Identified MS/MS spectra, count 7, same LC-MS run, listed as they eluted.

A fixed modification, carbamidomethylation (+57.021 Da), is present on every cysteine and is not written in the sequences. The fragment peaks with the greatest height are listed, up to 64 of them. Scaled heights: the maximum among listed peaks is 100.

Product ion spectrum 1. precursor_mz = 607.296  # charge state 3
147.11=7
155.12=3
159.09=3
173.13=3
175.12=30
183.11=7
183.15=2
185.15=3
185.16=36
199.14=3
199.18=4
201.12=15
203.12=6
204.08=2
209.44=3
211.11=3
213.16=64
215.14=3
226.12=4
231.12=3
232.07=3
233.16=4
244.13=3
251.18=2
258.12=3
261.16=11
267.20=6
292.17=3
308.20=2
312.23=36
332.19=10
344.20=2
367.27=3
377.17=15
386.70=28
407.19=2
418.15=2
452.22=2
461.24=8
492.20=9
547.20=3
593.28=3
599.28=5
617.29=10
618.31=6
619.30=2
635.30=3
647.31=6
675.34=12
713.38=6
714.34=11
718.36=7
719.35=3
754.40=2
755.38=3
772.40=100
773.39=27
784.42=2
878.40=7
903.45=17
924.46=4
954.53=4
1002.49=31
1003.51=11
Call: EVYKDPPLCAWEANK
Confidence in the match: near certain
Molecular formula: C82H122N20O25S
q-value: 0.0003
Species: Homo sapiens
Precursor neutral mass: 1818.866 Da
Order not shown by the fragments: E1-D5, P6-L8
Ions assigned: 147.11 y1; 159.09 W immonium; 201.12 a2; 211.11 b2-H2O; 244.13 y2-NH3; 261.16 y2; 332.19 y3; 461.24 y4; 593.28 y10(2+); 617.29 b5-H2O; 635.30 b5; 647.31 y5; 714.34 b6-H2O; 718.36 y6; 878.40 y7; 924.46 b8-H2O

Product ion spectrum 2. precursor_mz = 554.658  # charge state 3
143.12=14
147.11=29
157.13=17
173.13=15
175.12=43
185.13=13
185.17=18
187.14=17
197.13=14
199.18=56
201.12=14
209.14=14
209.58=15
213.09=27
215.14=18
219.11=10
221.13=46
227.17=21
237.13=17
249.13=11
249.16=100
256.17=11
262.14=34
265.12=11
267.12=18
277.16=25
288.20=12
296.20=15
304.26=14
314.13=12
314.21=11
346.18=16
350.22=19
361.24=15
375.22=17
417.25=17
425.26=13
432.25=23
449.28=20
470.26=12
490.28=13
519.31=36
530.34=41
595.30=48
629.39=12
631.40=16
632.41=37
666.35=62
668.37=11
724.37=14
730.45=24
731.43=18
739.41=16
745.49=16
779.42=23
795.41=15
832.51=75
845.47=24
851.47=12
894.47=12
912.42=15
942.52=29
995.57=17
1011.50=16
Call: HVIVLSAPDTVLIER
Confidence in the match: near certain
Molecular formula: C75H128N20O22
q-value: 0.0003
Species: Homo sapiens
Precursor neutral mass: 1660.952 Da
Order not shown by the fragments: H1-V2, L5-A7, I13-E14
Ions assigned: 175.12 y1; 209.14 a2; 237.13 b2; 314.13 int(PDT); 350.22 b3; 417.25 y3; 449.28 b4; 530.34 y4; 629.39 y5; 631.40 b6-H2O; 730.45 y6; 845.47 y7; 942.52 y8; 995.57 y9-H2O

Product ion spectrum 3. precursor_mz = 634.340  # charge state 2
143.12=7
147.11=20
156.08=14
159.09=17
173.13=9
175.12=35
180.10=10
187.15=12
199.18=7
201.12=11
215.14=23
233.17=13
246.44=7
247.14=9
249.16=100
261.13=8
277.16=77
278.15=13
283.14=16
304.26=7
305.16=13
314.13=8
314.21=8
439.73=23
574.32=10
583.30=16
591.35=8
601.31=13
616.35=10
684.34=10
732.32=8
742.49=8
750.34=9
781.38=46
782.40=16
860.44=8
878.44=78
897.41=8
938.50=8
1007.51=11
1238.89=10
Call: YLIPPTTGFMK
Confidence in the match: near certain
Molecular formula: C61H94N12O15S
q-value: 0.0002
Species: Homo sapiens
Precursor neutral mass: 1266.665 Da
Order not shown by the fragments: Y1-L2, T7-F9
Ions assigned: 147.11 y1; 249.16 a2; 261.13 y2-NH3; 277.16 b2; 278.15 y2; 283.14 y5-H2O(2+); 439.73 y8(2+); 583.30 y5; 684.34 y6; 781.38 y7; 860.44 y8-H2O; 878.44 y8

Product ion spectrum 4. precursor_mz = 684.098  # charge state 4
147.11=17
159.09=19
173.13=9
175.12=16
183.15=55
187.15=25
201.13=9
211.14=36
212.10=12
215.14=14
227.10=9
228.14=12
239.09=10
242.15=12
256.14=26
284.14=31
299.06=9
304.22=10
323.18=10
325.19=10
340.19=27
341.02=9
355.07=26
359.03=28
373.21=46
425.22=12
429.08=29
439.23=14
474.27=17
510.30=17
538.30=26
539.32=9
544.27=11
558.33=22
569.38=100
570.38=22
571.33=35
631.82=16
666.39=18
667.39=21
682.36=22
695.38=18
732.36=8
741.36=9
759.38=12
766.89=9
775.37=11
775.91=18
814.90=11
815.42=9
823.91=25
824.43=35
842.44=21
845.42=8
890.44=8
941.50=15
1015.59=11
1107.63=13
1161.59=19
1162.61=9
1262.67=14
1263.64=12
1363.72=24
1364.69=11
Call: GGIPLEFGSQTPWTTGYVFHGKPEK
Confidence in the match: very likely
Molecular formula: C128H185N31O36
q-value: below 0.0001
Species: Homo sapiens
Precursor neutral mass: 2732.363 Da
Order not shown by the fragments: G1-I3, L5-T11, P12-W13, G16-V18, G21-K22, P23-E24
Ions assigned: 147.11 y1; 159.09 W immonium; 228.14 b3; 242.15 y4-H2O(2+); 323.18 int(HGK); 325.19 b4; 340.19 int(PLE); 373.21 y3; 544.27 y9-NH3(2+); 558.33 y5; 631.82 y11(2+); 682.36 y12(2+); 695.38 y6; 766.89 y13-NH3(2+); 814.90 y14-H2O(2+); 823.91 y14(2+); 824.43 y7-H2O; 842.44 y7; 1161.59 y10; 1262.67 y11; 1363.72 y12

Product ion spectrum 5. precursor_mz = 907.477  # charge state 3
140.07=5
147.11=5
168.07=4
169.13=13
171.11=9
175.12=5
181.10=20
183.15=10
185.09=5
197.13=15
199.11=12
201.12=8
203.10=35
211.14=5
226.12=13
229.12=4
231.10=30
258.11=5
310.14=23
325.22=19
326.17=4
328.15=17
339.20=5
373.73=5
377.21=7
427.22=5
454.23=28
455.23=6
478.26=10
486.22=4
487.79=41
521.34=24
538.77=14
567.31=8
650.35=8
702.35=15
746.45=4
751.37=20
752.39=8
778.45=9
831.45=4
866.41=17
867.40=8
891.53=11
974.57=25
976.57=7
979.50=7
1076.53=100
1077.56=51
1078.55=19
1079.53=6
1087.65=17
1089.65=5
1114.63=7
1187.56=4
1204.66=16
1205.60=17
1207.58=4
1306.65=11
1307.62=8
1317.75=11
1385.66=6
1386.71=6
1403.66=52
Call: TEPVKPVPQLDLPTEPLDCLTTTR
Confidence in the match: near certain
Molecular formula: C119H198N30O40S
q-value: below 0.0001
Species: Homo sapiens
Precursor neutral mass: 2719.409 Da
Order not shown by the fragments: T1-E2, K5-L10, C19-L20
Ions assigned: 169.13 int(PV-CO); 171.11 int(PT-CO); 175.12 y1; 181.10 int(PT-H2O); 183.15 int(LP-CO); 197.13 int(PV); 199.11 int(PT); 201.12 int(LD-CO); 203.10 a2; 211.14 int(LP); 226.12 int(PQ); 229.12 int(LD); 231.10 b2; 310.14 b3-H2O; 325.22 int(PVK); 326.17 int(EPV); 328.15 b3; 377.21 y3; 427.22 b4; 454.23 int(PQLD); 478.26 y4; 538.77 y9(2+); 702.35 y12(2+); 751.37 y6; 831.45 b8-NH3; 866.41 y7; 979.50 y8; 1076.53 y9; 1089.65 b10; 1187.56 y10-H2O; 1204.66 b11; 1205.60 y10; 1306.65 y11; 1317.75 b12; 1385.66 y12-H2O; 1403.66 y12

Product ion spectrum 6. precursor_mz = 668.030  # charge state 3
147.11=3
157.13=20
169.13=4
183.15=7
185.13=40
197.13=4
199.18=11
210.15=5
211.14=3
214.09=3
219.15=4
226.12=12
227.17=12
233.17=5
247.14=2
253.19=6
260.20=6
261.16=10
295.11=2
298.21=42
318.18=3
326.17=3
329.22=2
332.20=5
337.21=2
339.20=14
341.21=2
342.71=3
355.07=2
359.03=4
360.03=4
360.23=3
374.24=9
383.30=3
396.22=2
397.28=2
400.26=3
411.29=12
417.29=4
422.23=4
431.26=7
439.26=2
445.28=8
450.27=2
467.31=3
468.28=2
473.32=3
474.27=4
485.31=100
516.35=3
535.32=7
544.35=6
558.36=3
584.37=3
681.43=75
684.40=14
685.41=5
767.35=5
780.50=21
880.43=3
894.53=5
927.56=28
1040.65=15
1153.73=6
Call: FM[Oxidation]FPEVIVEPIPIGQAAK
Confidence in the match: very likely
Molecular formula: C95H148N20O25S
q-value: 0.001
Species: Homo sapiens
Precursor neutral mass: 2001.068 Da
Order not shown by the fragments: F1-M2, F3-V6, V8-E9, P10-I11, P12-I13, G14-A17
Ions assigned: 147.11 y1; 295.11 b2; 342.71 y7(2+); 439.26 y9-NH3(2+); 474.27 y5; 684.40 y7; 767.35 b6; 880.43 b7; 894.53 y9

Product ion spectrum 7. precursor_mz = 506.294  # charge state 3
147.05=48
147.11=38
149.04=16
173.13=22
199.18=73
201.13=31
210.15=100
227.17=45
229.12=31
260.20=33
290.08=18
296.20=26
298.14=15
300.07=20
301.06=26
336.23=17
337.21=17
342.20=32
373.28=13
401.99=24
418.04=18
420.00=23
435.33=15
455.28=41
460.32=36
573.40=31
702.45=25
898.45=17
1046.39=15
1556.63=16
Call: LLLDLSCEISLLK
Confidence in the match: near certain
Molecular formula: C68H121N15O21S
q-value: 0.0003
Species: Homo sapiens
Precursor neutral mass: 1515.860 Da
Order not shown by the fragments: L3-D4, L5-C7
Ions assigned: 147.11 y1; 199.18 a2; 227.17 b2; 260.20 y2; 342.20 int(LLD); 373.28 y3; 455.28 b4; 460.32 y4; 573.40 y5; 702.45 y6

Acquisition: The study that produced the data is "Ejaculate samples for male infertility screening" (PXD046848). Source species: Homo sapiens. The study compares the proteome of whole ejaculate with the proteomes of seminal plasma and spermatozoa separated from the same ejaculate. The aim is to judge whether ejaculate can serve as a simple specimen for protein markers of male fertility. Semen came from three healthy normozoospermic fertile donors; each fraction was measured by label-free shotgun proteomics with technical replicate injections. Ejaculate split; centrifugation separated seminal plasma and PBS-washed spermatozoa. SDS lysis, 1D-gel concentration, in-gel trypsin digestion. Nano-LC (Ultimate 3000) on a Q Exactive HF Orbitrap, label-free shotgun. Proteolytic enzyme: trypsin. Note that the instrument was Q Exactive HF.